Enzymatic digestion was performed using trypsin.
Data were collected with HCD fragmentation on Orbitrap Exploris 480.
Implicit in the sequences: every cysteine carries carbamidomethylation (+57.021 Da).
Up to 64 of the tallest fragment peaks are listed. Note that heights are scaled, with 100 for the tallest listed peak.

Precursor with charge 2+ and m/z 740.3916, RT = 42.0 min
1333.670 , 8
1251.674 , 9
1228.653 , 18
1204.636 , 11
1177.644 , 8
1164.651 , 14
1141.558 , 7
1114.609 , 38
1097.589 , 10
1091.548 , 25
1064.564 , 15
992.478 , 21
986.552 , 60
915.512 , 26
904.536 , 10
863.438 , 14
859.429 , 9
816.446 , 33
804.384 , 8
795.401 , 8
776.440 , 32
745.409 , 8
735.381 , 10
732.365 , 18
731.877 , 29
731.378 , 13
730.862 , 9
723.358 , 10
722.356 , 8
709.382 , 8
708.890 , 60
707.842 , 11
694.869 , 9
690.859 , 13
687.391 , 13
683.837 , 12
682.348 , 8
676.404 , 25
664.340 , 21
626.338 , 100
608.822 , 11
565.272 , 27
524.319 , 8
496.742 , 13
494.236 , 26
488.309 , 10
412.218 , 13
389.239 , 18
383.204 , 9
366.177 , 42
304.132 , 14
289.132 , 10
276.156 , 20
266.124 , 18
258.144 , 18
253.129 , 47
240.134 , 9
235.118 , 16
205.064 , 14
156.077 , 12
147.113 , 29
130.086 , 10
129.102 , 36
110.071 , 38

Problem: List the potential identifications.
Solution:
#1 VEHQAVAQEVIEK [confident]

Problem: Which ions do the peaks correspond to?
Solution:
y11 2+	626.338
y9	986.552
b3	366.177
y10	1114.609
Imm-H	110.071
y1-H2O	129.102
y7	816.446
p-NH3 2+	731.877
y1	147.113
b5	565.272
y8	915.512
b4	494.236
b10	1091.548
b6	664.340
b9	992.478
y2	276.156
int. HQ	266.124
y3	389.239
y2-H2O	258.144
b8	863.438
b9 2+	496.742
y12 2+	690.859
b11	1204.636
y1-NH3	130.086
y4	488.309
b7	735.381
y10-NH3	1097.589
y11	1251.674
y12-NH3 2+	682.348
b12	1333.670
y6	745.409

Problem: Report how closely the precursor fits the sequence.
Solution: The theoretical m/z is 740.3937, which gives an error of -2.9 ppm.

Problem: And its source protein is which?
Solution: Methylmalonyl Co-A mutase-associated GTPase MeaB (DW712_09915, A0A414LAT2, Bacteroides intestinalis), residues 67 to 79; number of other genes with the same peptide: 2.

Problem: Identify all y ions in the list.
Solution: y1, y2, y3, y4, y6, y7, y8, y9, y10, y11 and y12.

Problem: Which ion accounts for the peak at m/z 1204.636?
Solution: The peak at m/z 1204.636 is assigned to b11, which represents the first 11 residues (VEHQAVAQEVI), charge 1+.